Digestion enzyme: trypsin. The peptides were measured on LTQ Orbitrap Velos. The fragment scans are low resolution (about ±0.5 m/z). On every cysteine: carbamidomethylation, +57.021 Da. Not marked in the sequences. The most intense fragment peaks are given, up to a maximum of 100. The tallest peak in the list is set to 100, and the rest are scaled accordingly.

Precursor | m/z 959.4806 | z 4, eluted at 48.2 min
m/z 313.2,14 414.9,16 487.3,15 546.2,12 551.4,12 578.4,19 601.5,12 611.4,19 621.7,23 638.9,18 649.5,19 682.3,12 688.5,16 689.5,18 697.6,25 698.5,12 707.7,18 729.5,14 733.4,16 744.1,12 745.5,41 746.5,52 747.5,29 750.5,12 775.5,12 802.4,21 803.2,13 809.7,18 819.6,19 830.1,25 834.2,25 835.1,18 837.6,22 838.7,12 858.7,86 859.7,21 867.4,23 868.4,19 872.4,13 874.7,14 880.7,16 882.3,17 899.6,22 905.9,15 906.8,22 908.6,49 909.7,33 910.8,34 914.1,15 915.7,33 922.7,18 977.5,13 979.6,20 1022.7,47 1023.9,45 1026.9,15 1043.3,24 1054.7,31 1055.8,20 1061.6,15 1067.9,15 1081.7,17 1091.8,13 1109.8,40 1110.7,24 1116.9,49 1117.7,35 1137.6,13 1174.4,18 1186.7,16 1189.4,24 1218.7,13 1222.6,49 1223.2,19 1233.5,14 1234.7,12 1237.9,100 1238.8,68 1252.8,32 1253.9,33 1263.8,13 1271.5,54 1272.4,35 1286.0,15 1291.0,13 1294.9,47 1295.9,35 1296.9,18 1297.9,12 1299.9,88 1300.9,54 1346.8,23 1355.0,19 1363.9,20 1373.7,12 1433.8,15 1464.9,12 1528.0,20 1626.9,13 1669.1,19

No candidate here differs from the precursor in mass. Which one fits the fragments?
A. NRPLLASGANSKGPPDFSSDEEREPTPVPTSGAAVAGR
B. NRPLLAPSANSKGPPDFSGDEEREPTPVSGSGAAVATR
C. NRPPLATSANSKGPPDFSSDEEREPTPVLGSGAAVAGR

Option: C; peptide: NRPPLATSANSKGPPDFSSDEEREPTPVLGSGAAVAGR. Tally of matched b and y ions: 10 for A, 6 for B and 25 for C.

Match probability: 0.99
Interpreted peaks: 601.5 y7 | 688.5 y8 | 745.5 y9 | 858.7 y10 | 1054.7 y12 | 1252.8 y14 | 834.2 y17++ | 1043.3 y21++ | 1116.9 y22++ | 1174.4 y23++ | 1222.6 y24++ | 1271.5 y25++ | 1299.9 y26++ | 578.4 b5 | 649.5 b6 | 837.6 b8 | 908.6 b9 | 1022.7 b10 | 1109.8 b11 | 1237.9 b12 | 1294.9 b13 | 819.6 b8-H2O | 1218.7 b23-H2O++ | 880.7 a9 | 1081.7 a11 | 838.7 b8 M+1 | 859.7 y10 M+1 | 909.7 b9 M+1 | 1055.8 y12 M+1 | 1110.7 b11 M+1 | 1238.8 b12 M+1 | 1295.9 b13 M+1